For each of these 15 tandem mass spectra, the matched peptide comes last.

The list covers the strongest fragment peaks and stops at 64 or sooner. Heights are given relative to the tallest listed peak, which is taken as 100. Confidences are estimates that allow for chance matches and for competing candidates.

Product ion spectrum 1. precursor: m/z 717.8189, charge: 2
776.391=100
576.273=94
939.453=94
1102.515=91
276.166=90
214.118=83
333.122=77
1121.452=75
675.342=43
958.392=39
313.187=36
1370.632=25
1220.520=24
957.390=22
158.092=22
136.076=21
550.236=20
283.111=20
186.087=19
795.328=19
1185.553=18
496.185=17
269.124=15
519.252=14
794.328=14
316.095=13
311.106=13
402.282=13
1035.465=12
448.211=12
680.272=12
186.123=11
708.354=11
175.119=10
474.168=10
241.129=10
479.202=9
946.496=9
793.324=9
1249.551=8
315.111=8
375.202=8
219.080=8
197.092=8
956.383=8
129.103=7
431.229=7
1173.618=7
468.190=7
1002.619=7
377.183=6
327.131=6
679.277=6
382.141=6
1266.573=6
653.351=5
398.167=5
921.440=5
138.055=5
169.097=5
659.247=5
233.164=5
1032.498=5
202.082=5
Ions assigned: 175.119 [y1 +R] | 276.166 [y2 +T] | 448.211 [y4 +GD] | 519.252 [y5 +A] | 576.273 [y6 +G] | 675.342 [y7 +V] | 776.391 [y8 +T] | 939.453 [y9 +Y] | 1102.515 [y10 +Y] | 1249.551 [y11 +M[Oxidation]] | 186.087 [b2 +NA] | 333.122 [b3 +M[Oxidation]] | 496.185 [b4 +Y] | 659.247 [b5 +Y] | 921.440 [y9-H2O] | 1185.553 [y11-CH4SO] | 269.124 [b3-CH4SO] | 315.111 [b3-H2O] | 316.095 [b3-NH3] | 158.092 [a2] | 468.190 [a4] | 219.080 [int. AM[Oxidation]] | 283.111 [int. M[Oxidation]Y-CO] | 311.106 [int. M[Oxidation]Y] | 382.141 [int. AM[Oxidation]Y] | 474.168 [int. M[Oxidation]YY] | 136.076 [immonium Y]
What it could be:
1) NAM[Oxidation]YYTVGAGDTR [very likely, 90%]
2) NAM[Oxidation]YYTVGGGETR [long shot, 5%]
More than one sequence is compatible with the scan.
Backbone bonds with an ion: 10 of 12
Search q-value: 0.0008
Order taken from the database: N1-A2, G10-D11

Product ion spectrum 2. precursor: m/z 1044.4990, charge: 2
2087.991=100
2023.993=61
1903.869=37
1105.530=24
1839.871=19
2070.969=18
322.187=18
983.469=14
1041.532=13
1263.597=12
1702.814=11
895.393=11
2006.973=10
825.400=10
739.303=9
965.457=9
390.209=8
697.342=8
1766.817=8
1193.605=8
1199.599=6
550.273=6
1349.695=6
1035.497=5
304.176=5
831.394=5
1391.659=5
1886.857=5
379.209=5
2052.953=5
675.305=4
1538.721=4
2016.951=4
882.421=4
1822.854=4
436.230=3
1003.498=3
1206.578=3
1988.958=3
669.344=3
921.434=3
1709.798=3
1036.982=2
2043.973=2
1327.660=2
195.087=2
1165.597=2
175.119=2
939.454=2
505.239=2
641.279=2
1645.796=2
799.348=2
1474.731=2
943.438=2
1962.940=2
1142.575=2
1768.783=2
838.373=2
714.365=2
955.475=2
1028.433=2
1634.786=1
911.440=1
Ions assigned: 175.119 [y1 +R] | 390.209 [y3 +NT] | 505.239 [y4 +D] | 739.303 [y6 +SM[Oxidation]] | 838.373 [y7 +V] | 895.393 [y8 +G] | 1105.530 [y10 +PI] | 1206.578 [y11 +T] | 1263.597 [y12 +G] | 1391.659 [y13 +Q] | 1538.721 [y14 +F] | 1709.798 [y16 +GN] | 1766.817 [y17 +G] | 1903.869 [y18 +H] | 2016.951 [y19 +I] | 322.187 [b3 +AIH] | 379.209 [b4 +G] | 436.230 [b5 +G] | 550.273 [b6 +N] | 697.342 [b7 +F] | 825.400 [b8 +Q] | 882.421 [b9 +G] | 983.469 [b10 +T] | 1193.605 [b12 +PI] | 1349.695 [b14 +GV] | 675.305 [y6-CH4SO] | 831.394 [y8-CH4SO] | 1041.532 [y10-CH4SO] | 1142.575 [y11-CH4SO] | 1199.599 [y12-CH4SO] | 1327.660 [y13-CH4SO] | 1474.731 [y14-CH4SO] | 1645.796 [y16-CH4SO] | 1702.814 [y17-CH4SO] | 1839.871 [y18-CH4SO] | 1886.857 [y18-NH3] | 943.438 [y18-H2O^2] | 304.176 [b3-H2O] | 965.457 [b10-H2O] | 1634.786 [b17-CH4SO] | 669.344 [a7] | 955.475 [a10] | 1035.497 [prec-H2O^2] | 2087.991 [prec] | 195.087 [int. HG]
What it could be:
1) AIHGGNFQGTPIGVSM[Oxidation]DNTR [near certain, 99%]
Backbone bonds with an ion: 16 of 19
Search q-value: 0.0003
Order taken from the database: P11-I12, S15-M16, N18-T19

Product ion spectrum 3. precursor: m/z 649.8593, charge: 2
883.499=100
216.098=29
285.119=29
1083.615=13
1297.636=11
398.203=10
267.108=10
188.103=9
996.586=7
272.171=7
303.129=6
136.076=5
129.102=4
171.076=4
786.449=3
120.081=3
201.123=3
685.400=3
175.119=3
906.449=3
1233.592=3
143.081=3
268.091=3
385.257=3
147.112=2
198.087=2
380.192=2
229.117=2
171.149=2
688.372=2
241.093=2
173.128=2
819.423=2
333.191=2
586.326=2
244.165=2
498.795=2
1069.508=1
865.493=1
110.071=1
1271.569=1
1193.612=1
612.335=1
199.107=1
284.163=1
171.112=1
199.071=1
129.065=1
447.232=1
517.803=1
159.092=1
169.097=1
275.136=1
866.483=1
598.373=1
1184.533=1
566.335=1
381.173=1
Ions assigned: 175.119 [y1 +R] | 272.171 [y2 +P] | 385.257 [y3 +L] | 598.373 [y5 +NV] | 685.400 [y6 +S] | 786.449 [y7 +T] | 883.499 [y8 +P] | 996.586 [y9 +L] | 498.795 [y9^2] | 1083.615 [y10 +S] | 216.098 [b2 +NT] | 303.129 [b3 +S] | 865.493 [y8-H2O] | 866.483 [y8-NH3] | 198.087 [b2-H2O] | 199.071 [b2-NH3] | 285.119 [b3-H2O] | 398.203 [b4-H2O] | 188.103 [a2] | 275.136 [a3] | 171.112 [int. PT-CO] | 173.128 [int. SL-CO] | 199.107 [int. PT] | 201.123 [int. SL] | 612.335 [int. PTSNVL]
What it could be:
1) NTSLPTSNVLPR [near certain, 99%]
Backbone bonds with an ion: 9 of 11
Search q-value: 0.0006
Order taken from the database: N1-T2, N8-V9

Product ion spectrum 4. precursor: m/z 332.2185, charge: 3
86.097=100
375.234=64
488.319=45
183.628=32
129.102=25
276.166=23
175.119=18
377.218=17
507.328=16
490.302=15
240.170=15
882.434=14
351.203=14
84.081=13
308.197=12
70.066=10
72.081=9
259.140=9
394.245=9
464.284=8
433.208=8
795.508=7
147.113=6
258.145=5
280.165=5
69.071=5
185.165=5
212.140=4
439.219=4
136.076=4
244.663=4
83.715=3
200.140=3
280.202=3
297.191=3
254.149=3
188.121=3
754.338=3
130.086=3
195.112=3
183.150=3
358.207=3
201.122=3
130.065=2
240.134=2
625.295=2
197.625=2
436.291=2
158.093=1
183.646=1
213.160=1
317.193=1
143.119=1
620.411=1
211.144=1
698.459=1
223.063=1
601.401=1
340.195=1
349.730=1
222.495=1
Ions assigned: 175.119 [y1 +R] | 276.166 [y2 +T] | 375.234 [y3 +V] | 188.121 [y3^2] | 488.319 [y4 +I] | 244.663 [y4^2] | 601.401 [y5 +I] | 698.459 [y6 +P] | 349.730 [y6^2] | 795.508 [y7 +P] | 200.140 [b2 +AK] | 297.191 [b3 +P] | 394.245 [b4 +P] | 197.625 [b4^2] | 507.328 [b5 +I] | 620.411 [b6 +I] | 158.093 [y1-NH3] | 259.140 [y2-NH3] | 358.207 [y3-NH3] | 280.165 [b3-NH3] | 377.218 [b4-NH3] | 490.302 [b5-NH3] | 183.150 [int. PI-CO] | 185.165 [int. IV-CO] | 195.112 [int. PP] | 201.122 [int. VT] | 211.144 [int. PI] | 213.160 [int. IV] | 308.197 [int. PPI] | 436.291 [int. KPPI] | 70.066 [immonium P] | 72.081 [immonium V] | 84.081 [immonium K-NH3] | 86.097 [immonium L/I]
What it could be:
1) AKPPIIVTR [near certain, 99%]
Backbone bonds with an ion: 7 of 8
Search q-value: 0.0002
From protein: AT-hook motif nuclear-localized protein 27 (AHL27, Q9S7C9)
Order taken from the database: A1-K2

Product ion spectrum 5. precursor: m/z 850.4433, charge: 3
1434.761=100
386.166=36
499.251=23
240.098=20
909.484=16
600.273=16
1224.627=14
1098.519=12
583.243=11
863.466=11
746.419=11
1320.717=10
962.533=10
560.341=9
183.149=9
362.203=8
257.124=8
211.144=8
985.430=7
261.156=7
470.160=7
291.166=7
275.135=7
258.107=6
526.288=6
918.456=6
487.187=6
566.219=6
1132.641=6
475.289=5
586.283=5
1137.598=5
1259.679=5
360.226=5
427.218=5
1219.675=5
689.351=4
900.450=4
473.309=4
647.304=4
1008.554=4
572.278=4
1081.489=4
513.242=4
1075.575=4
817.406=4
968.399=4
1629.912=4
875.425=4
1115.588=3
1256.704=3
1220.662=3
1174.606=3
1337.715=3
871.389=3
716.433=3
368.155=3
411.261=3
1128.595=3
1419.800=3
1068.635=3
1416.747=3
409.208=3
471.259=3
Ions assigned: 291.166 [y3 +GSK] | 362.203 [y4 +A] | 475.289 [y5 +L] | 716.433 [y7 +QL] | 1008.554 [y20^2] | 647.304 [b6] | 817.406 [b8 +GI] | 918.456 [b9 +T] | 1128.595 [b11 +PI] | 1137.598 [y22-H2O^2] | 900.450 [b9-H2O]
What it could be:
1) GTVM[Oxidation]ELGITPIVTSGMVMQLLAGSK [very likely, 90%]
Backbone bonds with an ion: 9 of 24
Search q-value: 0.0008
Order taken from the database: G1-E5, G7-I8, P10-I11, V12-M18, Q19-L20, G23-K25

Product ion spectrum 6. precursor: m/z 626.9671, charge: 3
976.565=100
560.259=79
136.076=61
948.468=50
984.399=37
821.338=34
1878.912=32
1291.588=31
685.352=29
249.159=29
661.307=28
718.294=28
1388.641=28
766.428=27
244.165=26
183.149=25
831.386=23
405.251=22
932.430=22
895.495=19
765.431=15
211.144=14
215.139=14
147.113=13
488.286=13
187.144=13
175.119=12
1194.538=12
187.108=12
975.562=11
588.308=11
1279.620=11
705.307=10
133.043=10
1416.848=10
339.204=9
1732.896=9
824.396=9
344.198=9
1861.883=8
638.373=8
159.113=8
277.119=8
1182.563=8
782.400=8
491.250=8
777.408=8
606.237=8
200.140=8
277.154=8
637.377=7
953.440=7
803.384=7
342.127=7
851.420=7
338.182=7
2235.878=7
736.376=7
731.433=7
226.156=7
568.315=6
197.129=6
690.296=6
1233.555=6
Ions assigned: 175.119 [y1 +R] | 560.259 [y5] | 661.307 [y6 +T] | 821.338 [y7 +C[Carbamidomethyl]] | 984.399 [y8 +Y] | 1194.538 [y10 +PI] | 1291.588 [y11 +P] | 1388.641 [y12 +P] | 215.139 [b2 +LT] | 491.250 [b4 +FE] | 685.352 [b6 +PP] | 782.400 [b7 +P] | 895.495 [b8 +I] | 197.129 [b2-H2O] | 344.198 [b3-H2O] | 187.144 [a2] | 405.251 [int. PPPI] | 568.315 [int. PPPIY] | 133.043 [immonium C(cam)] | 136.076 [immonium Y]
What it could be:
1) LTFEPPPIYC[Carbamidomethyl]TPC[Carbamidomethyl]GAR [near certain, 99%]
Backbone bonds with an ion: 10 of 15
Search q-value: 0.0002
Order taken from the database: L1-T2, F3-E4, P12-A15

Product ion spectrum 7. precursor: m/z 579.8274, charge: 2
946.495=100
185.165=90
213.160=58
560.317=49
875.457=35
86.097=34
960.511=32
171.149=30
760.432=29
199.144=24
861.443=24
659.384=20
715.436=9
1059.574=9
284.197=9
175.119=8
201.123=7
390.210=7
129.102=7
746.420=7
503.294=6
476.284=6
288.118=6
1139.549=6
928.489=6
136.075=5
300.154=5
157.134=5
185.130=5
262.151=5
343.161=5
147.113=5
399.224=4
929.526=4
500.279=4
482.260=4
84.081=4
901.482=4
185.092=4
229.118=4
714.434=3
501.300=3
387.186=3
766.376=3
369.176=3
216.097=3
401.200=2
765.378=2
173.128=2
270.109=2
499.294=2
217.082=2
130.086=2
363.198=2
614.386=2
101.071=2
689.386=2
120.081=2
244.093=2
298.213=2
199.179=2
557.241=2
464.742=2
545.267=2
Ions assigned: 175.119 [y1 +R] | 262.151 [y2 +S] | 390.210 [y3 +Q] | 503.294 [y4 +L] | 560.317 [y5 +G] | 659.384 [y6 +V] | 760.432 [y7 +T] | 875.457 [y8 +D] | 946.495 [y9 +A] | 1059.574 [y10 +L] | 213.160 [b2 +VL] | 284.197 [b3 +A] | 399.224 [b4 +D] | 928.489 [y9-H2O] | 464.742 [y9-H2O^2] | 482.260 [b5-H2O] | 185.165 [a2] | 157.134 [int. LA-CO] | 173.128 [int. TV-CO] | 185.130 [int. LA] | 201.123 [int. TV] | 216.097 [int. QS] | 217.082 [int. DT] | 270.109 [int. ADT-H2O] | 288.118 [int. ADT] | 300.154 [int. LAD] | 387.186 [int. ADTV] | 86.097 [immonium L/I] | 101.071 [immonium Q]
What it could be:
1) VLADTVGLQSR [near certain, 99%]
Backbone bonds with an ion: 10 of 10
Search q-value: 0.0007
Order taken from the database: none

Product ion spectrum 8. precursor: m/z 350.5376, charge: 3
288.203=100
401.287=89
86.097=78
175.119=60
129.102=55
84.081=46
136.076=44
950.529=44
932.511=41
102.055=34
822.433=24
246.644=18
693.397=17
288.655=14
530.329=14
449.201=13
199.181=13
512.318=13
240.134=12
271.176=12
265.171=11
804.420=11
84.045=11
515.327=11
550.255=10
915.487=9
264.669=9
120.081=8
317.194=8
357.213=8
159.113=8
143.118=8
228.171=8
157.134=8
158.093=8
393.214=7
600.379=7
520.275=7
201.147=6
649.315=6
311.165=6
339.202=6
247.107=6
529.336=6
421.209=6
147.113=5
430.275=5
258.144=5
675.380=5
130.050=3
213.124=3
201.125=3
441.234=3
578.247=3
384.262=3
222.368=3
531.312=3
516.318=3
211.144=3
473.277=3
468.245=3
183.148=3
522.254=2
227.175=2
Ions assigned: 175.119 [y1 +R] | 288.203 [y2 +L] | 401.287 [y3 +L] | 201.147 [y3^2] | 530.329 [y4 +E] | 693.397 [y5 +Y] | 822.433 [y6 +E] | 950.529 [y7 +K] | 228.171 [b2 +VK] | 357.213 [b3 +E] | 520.275 [b4 +Y] | 649.315 [b5 +E] | 158.093 [y1-NH3] | 271.176 [y2-NH3] | 384.262 [y3-NH3] | 512.318 [y4-H2O] | 675.380 [y5-H2O] | 804.420 [y6-H2O] | 932.511 [y7-H2O] | 211.144 [b2-NH3] | 339.202 [b3-H2O] | 199.181 [int. LL-CO] | 227.175 [int. LL] | 240.134 [int. KE-H2O] | 258.144 [int. KE] | 421.209 [int. KEY] | 84.045 [immonium E-H2O] | 84.081 [immonium K-NH3] | 86.097 [immonium L/I] | 102.055 [immonium E] | 136.076 [immonium Y]
What it could be:
1) VKEYELLR [near certain, 99%]
Backbone bonds with an ion: 7 of 7
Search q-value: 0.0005
Order taken from the database: none

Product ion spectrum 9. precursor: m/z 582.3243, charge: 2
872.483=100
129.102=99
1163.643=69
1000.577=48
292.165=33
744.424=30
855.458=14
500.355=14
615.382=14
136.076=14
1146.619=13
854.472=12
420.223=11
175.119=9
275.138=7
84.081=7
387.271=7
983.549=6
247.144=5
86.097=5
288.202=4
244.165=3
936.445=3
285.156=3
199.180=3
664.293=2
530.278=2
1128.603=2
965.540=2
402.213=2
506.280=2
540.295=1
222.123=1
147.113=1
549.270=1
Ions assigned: 175.119 [y1 +R] | 288.202 [y2 +L] | 387.271 [y3 +V] | 500.355 [y4 +I] | 615.382 [y5 +D] | 744.424 [y6 +E] | 872.483 [y7 +Q] | 1000.577 [y8 +K] | 292.165 [b2 +YK] | 420.223 [b3 +Q] | 549.270 [b4 +E] | 275.138 [b4^2] | 664.293 [b5 +D] | 854.472 [y7-H2O] | 855.458 [y7-NH3] | 983.549 [y8-NH3] | 402.213 [b3-H2O] | 1163.643 [prec] | 84.081 [immonium K-NH3] | 86.097 [immonium L/I] | 136.076 [immonium Y]
What it could be:
1) YKQEDIVLR [near certain, 99%]
Backbone bonds with an ion: 8 of 8
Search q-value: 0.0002
Order taken from the database: none

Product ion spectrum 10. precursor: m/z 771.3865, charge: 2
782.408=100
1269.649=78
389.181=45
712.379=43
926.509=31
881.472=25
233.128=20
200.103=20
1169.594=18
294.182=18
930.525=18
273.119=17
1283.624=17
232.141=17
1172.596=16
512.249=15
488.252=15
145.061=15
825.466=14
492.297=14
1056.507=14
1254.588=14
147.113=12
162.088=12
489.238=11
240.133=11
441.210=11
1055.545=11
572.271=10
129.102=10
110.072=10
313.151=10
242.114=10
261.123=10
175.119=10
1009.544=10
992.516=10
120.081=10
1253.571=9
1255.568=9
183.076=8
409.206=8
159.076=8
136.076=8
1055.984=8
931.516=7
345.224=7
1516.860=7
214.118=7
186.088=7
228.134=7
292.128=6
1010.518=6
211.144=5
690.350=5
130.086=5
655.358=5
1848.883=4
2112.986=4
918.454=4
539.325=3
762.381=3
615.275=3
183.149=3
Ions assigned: 147.113 [y1 +K] | 294.182 [y2 +F] | 409.206 [y3 +D] | 572.271 [y4 +Y] | 782.408 [y6 +PI] | 881.472 [y7 +V] | 1009.544 [y8 +Q] | 1172.596 [y9 +Y] | 1269.649 [y10 +P] | 145.061 [b2 +SG] | 273.119 [b3 +Q] | 129.102 [y1-H2O] | 130.086 [y1-NH3] | 992.516 [y8-NH3] | 690.350 [y11-H2O^2] | 762.381 [prec-H2O^2] | 389.181 [int. QPY] | 488.252 [int. PYQV] | 120.081 [immonium F] | 136.076 [immonium Y]
What it could be:
1) SGQPYQVPIYDFK [near certain, 99%]
Backbone bonds with an ion: 10 of 12
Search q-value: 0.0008
Order taken from the database: S1-G2, P8-I9

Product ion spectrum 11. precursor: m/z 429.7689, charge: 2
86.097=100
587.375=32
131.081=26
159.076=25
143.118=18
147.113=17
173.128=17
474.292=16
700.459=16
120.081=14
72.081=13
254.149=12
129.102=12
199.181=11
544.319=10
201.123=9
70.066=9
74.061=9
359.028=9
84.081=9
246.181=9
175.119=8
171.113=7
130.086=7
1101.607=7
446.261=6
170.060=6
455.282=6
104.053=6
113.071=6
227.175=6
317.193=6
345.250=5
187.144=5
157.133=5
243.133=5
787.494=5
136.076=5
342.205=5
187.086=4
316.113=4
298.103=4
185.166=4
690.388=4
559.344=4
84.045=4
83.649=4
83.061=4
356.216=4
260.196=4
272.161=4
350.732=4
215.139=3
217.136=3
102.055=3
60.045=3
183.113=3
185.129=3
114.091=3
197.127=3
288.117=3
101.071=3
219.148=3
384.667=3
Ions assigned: 147.113 [y1 +K] | 246.181 [y2 +V] | 345.250 [y3 +V] | 474.292 [y4 +E] | 587.375 [y5 +L] | 700.459 [y6 +L] | 350.732 [y6^2] | 787.494 [y7 +S] | 159.076 [b2 +AS] | 272.161 [b3 +L] | 129.102 [y1-H2O] | 130.086 [y1-NH3] | 254.149 [b3-H2O] | 131.081 [a2] | 173.128 [int. SL-CO] | 183.113 [int. SL-H2O] | 199.181 [int. LL-CO] | 201.123 [int. SL] | 215.139 [int. LE-CO] | 227.175 [int. LL] | 243.133 [int. LE] | 356.216 [int. LLE] | 60.045 [immonium S] | 72.081 [immonium V] | 84.045 [immonium E-H2O] | 84.081 [immonium K-NH3] | 86.097 [immonium L/I] | 102.055 [immonium E]
What it could be:
1) ASLLEVVK [near certain, 99%]
Backbone bonds with an ion: 7 of 7
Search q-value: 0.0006
Order taken from the database: none

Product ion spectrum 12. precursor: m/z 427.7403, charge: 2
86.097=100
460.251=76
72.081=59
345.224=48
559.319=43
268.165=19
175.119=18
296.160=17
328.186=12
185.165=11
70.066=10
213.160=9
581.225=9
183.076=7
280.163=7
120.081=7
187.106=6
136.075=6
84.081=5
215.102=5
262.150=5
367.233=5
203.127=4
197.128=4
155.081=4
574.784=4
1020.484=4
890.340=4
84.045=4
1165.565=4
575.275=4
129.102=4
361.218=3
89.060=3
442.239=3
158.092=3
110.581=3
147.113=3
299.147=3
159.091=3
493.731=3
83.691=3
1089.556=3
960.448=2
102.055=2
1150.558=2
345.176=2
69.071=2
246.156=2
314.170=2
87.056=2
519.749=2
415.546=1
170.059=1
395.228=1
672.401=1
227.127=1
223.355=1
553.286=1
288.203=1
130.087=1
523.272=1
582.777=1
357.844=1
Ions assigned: 175.119 [y1 +R] | 288.203 [y2 +L] | 345.224 [y3 +G] | 460.251 [y4 +D] | 559.319 [y5 +V] | 280.163 [y5^2] | 672.401 [y6 +I] | 183.076 [b2 +[Gln->pyro-Glu]-QA] | 296.160 [b3 +I] | 395.228 [b4 +V] | 158.092 [y1-NH3] | 442.239 [y4-H2O] | 84.045 [a1] | 155.081 [a2] | 268.165 [a3] | 367.233 [a4] | 185.165 [int. IV-CO] | 187.106 [int. VD-CO] | 213.160 [int. IV] | 215.102 [int. VD] | 328.186 [int. IVD] | 72.081 [immonium V] | 86.097 [immonium L/I]
What it could be:
1) [Gln->pyro-Glu]-QAIVDGLR [near certain, 99%]
Backbone bonds with an ion: 6 of 7
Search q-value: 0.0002
Order taken from the database: Q1-A2

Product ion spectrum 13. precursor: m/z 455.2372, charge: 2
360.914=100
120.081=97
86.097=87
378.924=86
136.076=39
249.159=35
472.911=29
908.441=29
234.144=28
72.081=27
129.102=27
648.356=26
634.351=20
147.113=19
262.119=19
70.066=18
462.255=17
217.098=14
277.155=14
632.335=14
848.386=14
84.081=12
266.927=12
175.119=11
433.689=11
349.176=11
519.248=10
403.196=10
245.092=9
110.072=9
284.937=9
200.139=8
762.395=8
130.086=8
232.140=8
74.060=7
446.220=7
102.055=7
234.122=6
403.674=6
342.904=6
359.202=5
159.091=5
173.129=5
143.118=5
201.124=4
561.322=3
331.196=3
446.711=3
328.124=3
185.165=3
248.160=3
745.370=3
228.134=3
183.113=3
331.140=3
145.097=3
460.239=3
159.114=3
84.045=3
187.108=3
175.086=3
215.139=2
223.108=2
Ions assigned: 147.113 [y1 +K] | 234.144 [y2 +S] | 349.176 [y3 +D] | 462.255 [y4 +L] | 561.322 [y5 +V] | 648.356 [y6 +S] | 762.395 [y7 +N] | 262.119 [b2 +FN] | 129.102 [y1-H2O] | 130.086 [y1-NH3] | 745.370 [y7-NH3] | 245.092 [b2-NH3] | 331.140 [b3-H2O] | 234.122 [a2] | 72.081 [immonium V] | 84.081 [immonium K-NH3] | 86.097 [immonium L/I] | 120.081 [immonium F]
What it could be:
1) FNSVLDSK [near certain, 99%]
Backbone bonds with an ion: 7 of 7
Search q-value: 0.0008
Order taken from the database: none

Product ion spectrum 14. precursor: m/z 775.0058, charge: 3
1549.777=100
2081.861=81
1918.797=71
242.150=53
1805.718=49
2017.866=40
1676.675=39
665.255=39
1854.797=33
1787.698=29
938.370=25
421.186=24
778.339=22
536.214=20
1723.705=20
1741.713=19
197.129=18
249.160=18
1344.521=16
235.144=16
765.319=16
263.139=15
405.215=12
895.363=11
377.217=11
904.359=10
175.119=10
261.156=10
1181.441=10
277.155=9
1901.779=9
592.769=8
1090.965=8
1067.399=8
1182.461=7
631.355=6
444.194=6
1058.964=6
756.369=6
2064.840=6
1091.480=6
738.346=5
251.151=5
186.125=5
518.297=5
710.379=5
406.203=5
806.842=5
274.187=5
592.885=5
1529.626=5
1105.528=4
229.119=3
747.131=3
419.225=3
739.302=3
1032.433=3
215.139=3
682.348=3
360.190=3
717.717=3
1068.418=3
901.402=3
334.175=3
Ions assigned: 261.156 [y2 +NK] | 421.186 [y3 +C[Carbamidomethyl]] | 536.214 [y4 +D] | 665.255 [y5 +E] | 778.339 [y6 +I] | 938.370 [y7 +C[Carbamidomethyl]] | 1344.521 [y10 +YNE] | 1529.626 [y12 +GK] | 765.319 [y12^2] | 1676.675 [y13 +M[Oxidation]] | 1805.718 [y14 +E] | 1918.797 [y15 +L] | 2081.861 [y16 +Y] | 1090.965 [y17^2 +V] | 242.150 [b3 +AAV] | 405.215 [b4 +Y] | 518.297 [b5 +L] | 1741.713 [y14-CH4SO] | 1787.698 [y14-H2O] | 1854.797 [y15-CH4SO] | 1901.779 [y15-NH3] | 2017.866 [y16-CH4SO] | 2064.840 [y16-NH3] | 1032.433 [y16-H2O^2] | 1058.964 [y17-CH4SO^2] | 377.217 [a4] | 186.125 [int. GK] | 235.144 [int. VY-CO] | 249.160 [int. YL-CO] | 263.139 [int. VY] | 277.155 [int. YL] | 334.175 [int. AVY]
What it could be:
1) AAVYLEM[Oxidation]GKYNEC[Carbamidomethyl]IEDC[Carbamidomethyl]NK [near certain, 99%]
Backbone bonds with an ion: 13 of 18
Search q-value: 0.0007
Order taken from the database: G8-K9, Y10-E12, N18-K19

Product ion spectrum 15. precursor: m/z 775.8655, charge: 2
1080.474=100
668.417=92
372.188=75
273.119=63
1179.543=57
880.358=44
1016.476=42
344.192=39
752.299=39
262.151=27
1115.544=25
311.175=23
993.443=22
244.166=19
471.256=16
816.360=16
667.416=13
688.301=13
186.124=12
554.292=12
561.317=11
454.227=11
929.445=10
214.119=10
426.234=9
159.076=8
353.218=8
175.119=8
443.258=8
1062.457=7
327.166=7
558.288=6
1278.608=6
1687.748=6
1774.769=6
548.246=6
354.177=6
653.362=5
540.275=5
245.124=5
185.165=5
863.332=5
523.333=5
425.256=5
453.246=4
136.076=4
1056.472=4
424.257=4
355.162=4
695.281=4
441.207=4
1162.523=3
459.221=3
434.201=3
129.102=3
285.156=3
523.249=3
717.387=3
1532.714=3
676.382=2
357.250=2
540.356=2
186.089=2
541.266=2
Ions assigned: 175.119 [y1 +R] | 262.151 [y2 +S] | 434.201 [y4 +GD] | 548.246 [y5 +N] | 695.281 [y6 +M[Oxidation]] | 752.299 [y7 +G] | 880.358 [y8 +Q] | 993.443 [y9 +I] | 1080.474 [y10 +S] | 1179.543 [y11 +V] | 1278.608 [y12 +V] | 159.076 [b2 +SA] | 273.119 [b3 +N] | 372.188 [b4 +V] | 471.256 [b5 +V] | 558.288 [b6 +S] | 688.301 [y7-CH4SO] | 816.360 [y8-CH4SO] | 863.332 [y8-NH3] | 929.445 [y9-CH4SO] | 1016.476 [y10-CH4SO] | 1062.457 [y10-H2O] | 1115.544 [y11-CH4SO] | 1162.523 [y11-NH3] | 354.177 [b4-H2O] | 355.162 [b4-NH3] | 453.246 [b5-H2O] | 454.227 [b5-NH3] | 540.275 [b6-H2O] | 541.266 [b6-NH3] | 653.362 [b7-H2O] | 245.124 [a3] | 344.192 [a4] | 443.258 [a5] | 186.089 [int. AN] | 186.124 [int. NV-CO] | 214.119 [int. NV] | 285.156 [int. ANV]
What it could be:
1) SANVVSIQGM[Oxidation]NGDSR [near certain, 99%]
Backbone bonds with an ion: 12 of 14
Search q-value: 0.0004
Order taken from the database: S1-A2, G12-D13

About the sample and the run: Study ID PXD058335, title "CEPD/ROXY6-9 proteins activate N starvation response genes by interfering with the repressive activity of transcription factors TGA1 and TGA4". Origin (species): Arabidopsis thaliana. The proteins underwent trypsin digestion. Data acquired on Q Exactive HF. These are deconvoluted peaks, so an ion of higher charge, the precursor included, can appear at its 1+ m/z.